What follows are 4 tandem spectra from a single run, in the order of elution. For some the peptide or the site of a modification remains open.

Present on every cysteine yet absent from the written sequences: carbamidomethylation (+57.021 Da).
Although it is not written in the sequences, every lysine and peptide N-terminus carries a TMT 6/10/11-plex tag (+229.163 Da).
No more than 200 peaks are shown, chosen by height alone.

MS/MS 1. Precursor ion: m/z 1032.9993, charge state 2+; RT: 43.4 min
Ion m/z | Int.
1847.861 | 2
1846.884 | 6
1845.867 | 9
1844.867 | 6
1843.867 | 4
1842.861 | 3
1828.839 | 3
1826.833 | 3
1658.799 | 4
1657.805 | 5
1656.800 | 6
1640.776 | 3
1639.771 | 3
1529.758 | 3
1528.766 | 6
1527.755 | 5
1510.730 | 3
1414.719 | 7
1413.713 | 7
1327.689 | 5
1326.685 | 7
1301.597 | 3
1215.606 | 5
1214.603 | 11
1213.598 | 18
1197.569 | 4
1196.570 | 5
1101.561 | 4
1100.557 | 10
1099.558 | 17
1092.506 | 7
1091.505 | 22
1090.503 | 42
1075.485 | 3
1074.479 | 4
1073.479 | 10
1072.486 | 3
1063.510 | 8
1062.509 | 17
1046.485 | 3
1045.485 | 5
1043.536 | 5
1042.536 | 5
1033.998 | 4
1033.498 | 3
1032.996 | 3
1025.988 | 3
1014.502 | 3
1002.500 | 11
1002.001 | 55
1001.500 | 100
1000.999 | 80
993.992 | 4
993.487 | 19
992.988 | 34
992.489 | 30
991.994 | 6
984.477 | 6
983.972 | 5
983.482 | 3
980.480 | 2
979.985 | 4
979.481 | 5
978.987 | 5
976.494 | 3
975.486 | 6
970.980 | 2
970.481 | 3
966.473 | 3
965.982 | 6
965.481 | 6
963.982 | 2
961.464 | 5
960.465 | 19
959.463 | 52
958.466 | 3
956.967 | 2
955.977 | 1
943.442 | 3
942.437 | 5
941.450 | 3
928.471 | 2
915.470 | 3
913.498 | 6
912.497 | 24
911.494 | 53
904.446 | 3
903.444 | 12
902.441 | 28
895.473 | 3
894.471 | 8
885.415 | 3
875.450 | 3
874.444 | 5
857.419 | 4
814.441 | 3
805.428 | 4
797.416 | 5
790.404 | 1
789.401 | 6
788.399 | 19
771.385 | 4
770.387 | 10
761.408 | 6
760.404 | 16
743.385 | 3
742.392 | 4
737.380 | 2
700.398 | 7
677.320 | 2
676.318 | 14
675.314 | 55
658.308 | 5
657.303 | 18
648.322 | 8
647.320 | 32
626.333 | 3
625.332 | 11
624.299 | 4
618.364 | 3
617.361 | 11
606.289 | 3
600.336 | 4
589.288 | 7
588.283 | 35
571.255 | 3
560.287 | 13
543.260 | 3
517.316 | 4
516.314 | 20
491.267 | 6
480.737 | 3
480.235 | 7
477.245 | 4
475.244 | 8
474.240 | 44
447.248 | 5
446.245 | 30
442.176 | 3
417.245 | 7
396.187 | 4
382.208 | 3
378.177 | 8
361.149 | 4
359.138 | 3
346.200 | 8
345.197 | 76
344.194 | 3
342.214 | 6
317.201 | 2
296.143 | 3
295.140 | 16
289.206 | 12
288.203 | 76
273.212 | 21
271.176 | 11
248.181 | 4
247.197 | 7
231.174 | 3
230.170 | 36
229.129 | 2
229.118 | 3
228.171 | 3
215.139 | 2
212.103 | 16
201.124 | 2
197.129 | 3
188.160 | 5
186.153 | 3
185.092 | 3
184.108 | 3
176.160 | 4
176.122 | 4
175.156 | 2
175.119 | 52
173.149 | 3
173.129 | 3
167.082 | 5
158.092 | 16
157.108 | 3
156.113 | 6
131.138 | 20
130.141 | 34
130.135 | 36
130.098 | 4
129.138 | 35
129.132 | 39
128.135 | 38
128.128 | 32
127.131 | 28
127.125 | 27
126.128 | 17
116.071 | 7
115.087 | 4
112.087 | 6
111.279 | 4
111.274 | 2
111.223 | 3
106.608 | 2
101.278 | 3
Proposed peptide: DENSINGMPNM(+15.99)TVELR
Assignment confidence: 99%
Formula: C81[13C]4H142N23[15N]O31S2; Monoisotopic mass: 2063.9819 Da; Error: +1.0 ppm; Observed mass: 2063.984 Da
Peak identities: immonium R-17 = 112.087, reporter = 126.128, reporter = 127.125, reporter = 127.131, reporter = 128.128, reporter = 128.135, reporter = 129.132, reporter = 129.138, reporter = 130.135, reporter = 130.141, reporter = 131.138, y1-18 = 157.108, y1-17 = 158.092, int SI-28 = 173.129, y1 = 175.119, y1 isotope = 176.122, int PN-28 = 184.108, int SI = 201.124, int PN = 212.103, int VE = 229.118, whole tag = 230.170, whole tag isotope = 231.174, y2-17 = 271.176, y2 = 288.203, y2 isotope = 289.206, a1 = 317.201, b1 = 345.197, b1 isotope = 346.200, int PNM(+15.99) = 359.138, y3 = 417.245, a2 = 446.245, a2 isotope = 447.248, b2 = 474.240, b2 isotope = 475.244, y4 = 516.314, y4 isotope = 517.316, a3 = 560.287, b3-17 = 571.255, b3 = 588.283, b3 isotope = 589.288, y5-17 = 600.336, y5 = 617.361, y5 isotope = 618.364, a4 = 647.320, a4 isotope = 648.322, b4-18 = 657.303, b4-18 isotope = 658.308, b4 = 675.314, b4 isotope = 676.318, b4 2nd isotope = 677.320, y6-64 = 700.398, a5 = 760.404, a5 isotope = 761.408, b5-18 = 770.387, b5-18 isotope = 771.385, b5 = 788.399, b5 isotope = 789.401, b5 2nd isotope = 790.404, y7-64 = 814.441, a6 = 874.444, a6 isotope = 875.450, b6-17 = 885.415, b6 = 902.441, b6 isotope = 903.444, b6 2nd isotope = 904.446, y8-64 = 911.494, y8-64 isotope = 912.497, y8-64 2nd isotope = 913.498, b7-18 = 941.450, b7-17 = 942.437, b7-17 isotope = 943.442, y8-17 = 958.466, b7 = 959.463, b7 isotope = 960.465, b7 2nd isotope = 961.464, y8 = 975.486, y8 isotope = 976.494, precursor-64^2+ = 1000.999, precursor-64^2+ isotope = 1001.500, precursor-64^2+ 2nd isotope = 1002.001, precursor-64^2+ 3rd isotope = 1002.500, precursor^2+ = 1032.996, precursor^2+ isotope = 1033.498, precursor^2+ 2nd isotope = 1033.998, y9-64 = 1042.536, y9-64 isotope = 1043.536, a8 = 1062.509, a8 isotope = 1063.510, b8-18 = 1072.486, b8-17 = 1073.479, b8-17 isotope = 1074.479, b8-17 2nd isotope = 1075.485, b8 = 1090.503, b8 isotope = 1091.505, b8 2nd isotope = 1092.506, y10-64 = 1099.558, y10-64 isotope = 1100.557, y10-64 2nd isotope = 1101.561, y11-64 = 1213.598, y11-64 isotope = 1214.603, y11-64 2nd isotope = 1215.606, b10 = 1301.597, y12-64 = 1326.685, y12-64 isotope = 1327.689, y13-64 = 1413.713, y13-64 isotope = 1414.719, y14-64 = 1527.755, y14-64 isotope = 1528.766, y14-64 2nd isotope = 1529.758, y15-64 = 1656.800, y15-64 isotope = 1657.805, y15-64 2nd isotope = 1658.799

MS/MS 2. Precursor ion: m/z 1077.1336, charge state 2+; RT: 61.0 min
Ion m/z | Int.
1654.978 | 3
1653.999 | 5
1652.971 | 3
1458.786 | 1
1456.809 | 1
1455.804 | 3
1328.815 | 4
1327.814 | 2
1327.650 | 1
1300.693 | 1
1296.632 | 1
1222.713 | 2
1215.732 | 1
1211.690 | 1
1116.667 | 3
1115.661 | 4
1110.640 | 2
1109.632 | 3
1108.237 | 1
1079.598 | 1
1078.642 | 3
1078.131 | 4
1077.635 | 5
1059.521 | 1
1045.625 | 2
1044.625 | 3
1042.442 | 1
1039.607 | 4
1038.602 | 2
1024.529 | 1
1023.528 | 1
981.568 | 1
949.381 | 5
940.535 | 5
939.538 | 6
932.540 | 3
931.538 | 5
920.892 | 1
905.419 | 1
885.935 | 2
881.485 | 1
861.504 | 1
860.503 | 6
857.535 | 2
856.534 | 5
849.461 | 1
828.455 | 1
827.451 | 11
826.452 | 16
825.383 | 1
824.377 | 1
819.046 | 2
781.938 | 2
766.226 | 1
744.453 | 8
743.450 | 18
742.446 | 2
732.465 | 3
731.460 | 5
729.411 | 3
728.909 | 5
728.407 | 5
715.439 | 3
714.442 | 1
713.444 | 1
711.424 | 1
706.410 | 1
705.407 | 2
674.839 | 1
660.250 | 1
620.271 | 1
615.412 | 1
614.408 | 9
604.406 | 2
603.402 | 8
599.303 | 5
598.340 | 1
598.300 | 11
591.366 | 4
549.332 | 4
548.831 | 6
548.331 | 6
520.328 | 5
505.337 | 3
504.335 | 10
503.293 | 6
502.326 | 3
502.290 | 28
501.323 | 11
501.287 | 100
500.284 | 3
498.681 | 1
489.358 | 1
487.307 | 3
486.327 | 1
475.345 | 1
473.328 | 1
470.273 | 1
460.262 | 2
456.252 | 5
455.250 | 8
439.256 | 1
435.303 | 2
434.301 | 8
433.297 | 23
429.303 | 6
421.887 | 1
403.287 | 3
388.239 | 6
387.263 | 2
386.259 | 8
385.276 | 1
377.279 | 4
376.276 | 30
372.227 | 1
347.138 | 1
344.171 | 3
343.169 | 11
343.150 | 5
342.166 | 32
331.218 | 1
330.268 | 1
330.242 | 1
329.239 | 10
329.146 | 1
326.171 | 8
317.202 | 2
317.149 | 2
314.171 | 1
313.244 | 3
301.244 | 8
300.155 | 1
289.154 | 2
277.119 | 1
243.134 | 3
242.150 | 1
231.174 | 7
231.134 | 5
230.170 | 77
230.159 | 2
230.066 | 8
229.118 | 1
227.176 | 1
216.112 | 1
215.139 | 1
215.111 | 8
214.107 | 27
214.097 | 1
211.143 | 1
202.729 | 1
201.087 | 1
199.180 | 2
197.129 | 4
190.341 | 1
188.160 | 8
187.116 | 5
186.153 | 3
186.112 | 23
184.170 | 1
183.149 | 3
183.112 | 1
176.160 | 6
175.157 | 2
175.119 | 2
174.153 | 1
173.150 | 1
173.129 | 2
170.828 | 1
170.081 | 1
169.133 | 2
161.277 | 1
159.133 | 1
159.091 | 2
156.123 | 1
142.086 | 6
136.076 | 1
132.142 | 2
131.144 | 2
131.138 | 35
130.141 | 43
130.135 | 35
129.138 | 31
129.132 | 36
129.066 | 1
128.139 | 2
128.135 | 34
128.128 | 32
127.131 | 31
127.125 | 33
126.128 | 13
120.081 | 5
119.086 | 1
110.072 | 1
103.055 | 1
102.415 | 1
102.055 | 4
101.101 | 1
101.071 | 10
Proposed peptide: VGDPLDLVALAEQVQK
Assignment confidence: 99%
Formula: C91[13C]8H167N21[15N]2O29; Monoisotopic mass: 2152.2509 Da; Error: +0.8 ppm; Observed mass: 2152.253 Da
Peak identities: immonium Q = 101.071, immonium E = 102.055, reporter = 126.128, reporter = 127.125, reporter = 127.131, reporter = 128.128, reporter = 128.135, reporter = 128.139, reporter = 129.132, reporter = 129.138, reporter = 130.135, reporter = 130.141, reporter = 131.138, reporter = 131.144, reporter isotope = 132.142, whole tag = 230.170, whole tag isotope = 231.174, a1 = 301.244, int LAE = 314.171, int DPL = 326.171, int AEQ = 329.146, b1 = 329.239, b1 isotope = 330.242, y1 = 376.276, y1 isotope = 377.279, b2 = 386.259, b2 isotope = 387.263, int PLDL = 439.256, y2-18 = 486.327, y2-17 = 487.307, b3 = 501.287, b3 isotope = 502.290, b3 2nd isotope = 503.293, y2 = 504.335, y2 isotope = 505.337, b4 = 598.340, y3 = 603.402, y3 isotope = 604.406, b5 = 711.424, y4 = 731.460, y4 isotope = 732.465, b6 = 826.452, b6 isotope = 827.451, b6 2nd isotope = 828.455, y5 = 860.503, y5 isotope = 861.504, y6 = 931.538, y6 isotope = 932.540, b7 = 939.538, b7 isotope = 940.535, b8 = 1038.602, y7 = 1044.625, y7 isotope = 1045.625, b9 = 1109.632, b9 isotope = 1110.640, y8 = 1115.661, y8 isotope = 1116.667, b10 = 1222.713, y10 = 1327.814, y13 = 1652.971

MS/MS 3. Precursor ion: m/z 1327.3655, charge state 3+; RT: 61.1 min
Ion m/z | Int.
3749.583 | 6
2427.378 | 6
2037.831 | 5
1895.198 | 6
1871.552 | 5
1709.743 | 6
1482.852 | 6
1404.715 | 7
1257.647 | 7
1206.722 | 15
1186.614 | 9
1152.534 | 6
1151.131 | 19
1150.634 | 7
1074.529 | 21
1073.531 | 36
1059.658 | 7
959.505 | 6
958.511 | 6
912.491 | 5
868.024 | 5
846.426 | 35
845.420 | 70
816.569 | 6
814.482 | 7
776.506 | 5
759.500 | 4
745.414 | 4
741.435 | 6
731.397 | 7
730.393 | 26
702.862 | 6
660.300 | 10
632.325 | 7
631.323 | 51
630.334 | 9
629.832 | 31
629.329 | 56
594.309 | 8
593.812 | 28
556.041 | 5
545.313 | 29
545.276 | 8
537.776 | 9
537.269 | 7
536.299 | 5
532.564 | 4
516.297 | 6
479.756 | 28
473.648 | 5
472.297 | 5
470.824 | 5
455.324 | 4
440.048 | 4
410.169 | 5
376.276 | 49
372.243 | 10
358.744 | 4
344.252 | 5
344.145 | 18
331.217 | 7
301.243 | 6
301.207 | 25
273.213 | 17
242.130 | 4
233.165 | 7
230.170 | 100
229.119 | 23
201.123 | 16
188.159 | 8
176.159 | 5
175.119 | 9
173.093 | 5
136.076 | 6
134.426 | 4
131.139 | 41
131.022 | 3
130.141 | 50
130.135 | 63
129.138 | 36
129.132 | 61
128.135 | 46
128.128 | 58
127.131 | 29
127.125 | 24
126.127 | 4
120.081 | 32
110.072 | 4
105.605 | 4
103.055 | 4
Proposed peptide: AAGSDVDIDLAFILDSSEATTLFQFNEM(+15.99)KK
Assignment confidence: 90%
Formula: C169[13C]12H286N37[15N]3O57S; Monoisotopic mass: 3979.0745 Da; Error: +0.0 ppm; Observed mass: 3979.075 Da
Peak identities: immonium F = 120.081, reporter = 126.127, reporter = 127.125, reporter = 127.131, reporter = 128.128, reporter = 128.135, reporter = 129.132, reporter = 129.138, reporter = 130.135, reporter = 130.141, reporter = 131.139, whole tag = 230.170, a1 = 273.213, b1 = 301.207, int DID = 344.145, a2 = 344.252, b2 = 372.243, y1 = 376.276, b4 = 516.297, b5 = 631.323, b5 isotope = 632.325, b6 = 730.393, b6 isotope = 731.397, y3-64 = 816.569, b7 = 845.420, b7 isotope = 846.426, b8 = 958.511, y5-64 = 1059.658, b9 = 1073.531, b9 isotope = 1074.529, b10 = 1186.614, y6-64 = 1206.722, b11 = 1257.647, b12 = 1404.715

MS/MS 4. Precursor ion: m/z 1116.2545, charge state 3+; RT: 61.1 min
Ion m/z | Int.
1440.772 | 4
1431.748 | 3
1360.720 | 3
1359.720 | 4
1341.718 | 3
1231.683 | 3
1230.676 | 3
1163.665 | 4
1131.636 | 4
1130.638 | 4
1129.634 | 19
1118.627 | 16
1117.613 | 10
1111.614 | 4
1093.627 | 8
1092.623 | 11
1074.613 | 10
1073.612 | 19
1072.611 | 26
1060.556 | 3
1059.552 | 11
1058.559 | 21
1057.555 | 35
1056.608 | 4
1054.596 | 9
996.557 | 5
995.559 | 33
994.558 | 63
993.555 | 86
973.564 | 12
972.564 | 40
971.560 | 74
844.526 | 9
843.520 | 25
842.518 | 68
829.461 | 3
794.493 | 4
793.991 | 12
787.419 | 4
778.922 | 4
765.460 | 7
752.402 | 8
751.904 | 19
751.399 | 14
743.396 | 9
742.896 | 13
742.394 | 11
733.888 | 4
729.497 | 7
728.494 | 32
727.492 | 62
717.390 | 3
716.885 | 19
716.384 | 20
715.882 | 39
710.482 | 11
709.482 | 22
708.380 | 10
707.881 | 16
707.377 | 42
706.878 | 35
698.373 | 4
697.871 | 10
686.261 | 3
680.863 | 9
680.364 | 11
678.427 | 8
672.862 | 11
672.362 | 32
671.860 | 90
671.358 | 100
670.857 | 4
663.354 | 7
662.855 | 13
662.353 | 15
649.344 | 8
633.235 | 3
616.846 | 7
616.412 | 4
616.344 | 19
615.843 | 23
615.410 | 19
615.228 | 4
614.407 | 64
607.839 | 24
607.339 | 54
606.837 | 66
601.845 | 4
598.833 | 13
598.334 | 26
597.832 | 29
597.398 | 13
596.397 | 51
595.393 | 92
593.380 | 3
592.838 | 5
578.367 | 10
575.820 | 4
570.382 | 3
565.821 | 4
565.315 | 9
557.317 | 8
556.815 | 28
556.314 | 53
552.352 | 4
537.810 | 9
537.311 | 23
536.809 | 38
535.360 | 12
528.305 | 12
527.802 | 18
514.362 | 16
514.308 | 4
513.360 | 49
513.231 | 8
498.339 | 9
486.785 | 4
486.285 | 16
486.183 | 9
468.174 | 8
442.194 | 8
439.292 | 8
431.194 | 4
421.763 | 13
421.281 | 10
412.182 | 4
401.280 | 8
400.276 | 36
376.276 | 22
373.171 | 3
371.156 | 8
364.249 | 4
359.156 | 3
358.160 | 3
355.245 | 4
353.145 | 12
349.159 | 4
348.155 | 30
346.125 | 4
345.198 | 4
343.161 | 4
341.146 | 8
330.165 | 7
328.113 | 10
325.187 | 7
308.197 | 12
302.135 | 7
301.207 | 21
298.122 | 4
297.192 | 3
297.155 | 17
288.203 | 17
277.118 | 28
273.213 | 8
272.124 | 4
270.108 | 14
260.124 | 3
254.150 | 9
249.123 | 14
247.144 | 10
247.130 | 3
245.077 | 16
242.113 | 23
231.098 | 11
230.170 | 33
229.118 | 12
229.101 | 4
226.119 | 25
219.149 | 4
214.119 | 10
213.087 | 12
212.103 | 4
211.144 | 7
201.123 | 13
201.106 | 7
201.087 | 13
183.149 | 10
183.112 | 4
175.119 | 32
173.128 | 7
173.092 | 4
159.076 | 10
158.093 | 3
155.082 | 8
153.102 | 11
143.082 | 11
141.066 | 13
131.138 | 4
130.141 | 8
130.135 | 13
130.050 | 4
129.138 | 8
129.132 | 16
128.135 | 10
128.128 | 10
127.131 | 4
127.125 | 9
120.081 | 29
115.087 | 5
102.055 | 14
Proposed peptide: AVLTIDETGTEAAAATVFEAVPM(+15.99)SMPPILR
Assignment confidence: 55%
Also possible: AVLTIDETGTEAAAATVFEAVPMSM(+15.99)PPILR (confidence 40%)
Observed mass: 3345.742 Da
Peak identities, taking the likeliest candidate: immonium E = 102.055, immonium F = 120.081, reporter = 127.125, reporter = 127.131, reporter = 128.128, reporter = 128.135, reporter = 129.132, reporter = 129.138, reporter = 130.135, reporter = 130.141, reporter = 131.138, y1-17 = 158.093, y1 = 175.119, int AAA = 214.119, whole tag = 230.170, int TGT-18 = 242.113, int TGT = 260.124, int EAA = 272.124, a1 = 273.213, y2 = 288.203, b1 = 301.207, int TEA = 302.135, int PPI = 308.197, int DET-18 = 328.113, int TID = 330.165, int EAAA = 343.161, int DET = 346.125, int FEA = 348.155, int FEA isotope = 349.159, int IDE = 358.160, int GTEA = 359.156, int TEAA = 373.171, b2 = 400.276, b2 isotope = 401.280, int PPIL = 421.281, int VPM(+15.99)S = 431.194, y4 = 498.339, b3 = 513.360, b3 isotope = 514.362, y5-17 = 578.367, y5 = 595.393, y5 isotope = 596.397, y5 2nd isotope = 597.398, b4 = 614.407, b4 isotope = 615.410, b4 2nd isotope = 616.412, b5-18 = 709.482, b5-18 isotope = 710.482, b5 = 727.492, b5 isotope = 728.494, b5 2nd isotope = 729.497, b6 = 842.518, b6 isotope = 843.520, b6 2nd isotope = 844.526, b7 = 971.560, b7 isotope = 972.564, b7 2nd isotope = 973.564, y9-64 = 993.555, y9-64 isotope = 994.558, y9-64 2nd isotope = 995.559, y9-64 3rd isotope = 996.557, b8-18 = 1054.596, y9 = 1057.555, y9 isotope = 1058.559, b8 = 1072.611, b8 isotope = 1073.612, b8 2nd isotope = 1074.613, y10-64 = 1092.623, y10-64 isotope = 1093.627, b9-18 = 1111.614, b9 = 1129.634, b9 isotope = 1130.638, b9 2nd isotope = 1131.636, y11-64 = 1163.665, b10 = 1230.676, b10 isotope = 1231.683, b11-18 = 1341.718, b11 = 1359.720, b11 isotope = 1360.720

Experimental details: Taxon: Mus musculus. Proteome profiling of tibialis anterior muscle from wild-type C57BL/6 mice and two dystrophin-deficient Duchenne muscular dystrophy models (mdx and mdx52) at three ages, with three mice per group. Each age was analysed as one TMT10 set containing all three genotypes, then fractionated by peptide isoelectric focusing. Conditions of this sample: strain: C57BL/6 background; material: tibialis anterior muscle; health: mixed: healthy and Duchenne muscular dystrophy models; time: 16 weeks of age; multiplexed genotypes: wild type, mdx, mdx52 (3 mice each); fraction: IEF fraction 16. The peptides result from digestion with trypsin. The instrument was Q Exactive, and the fragmentation method was HCD.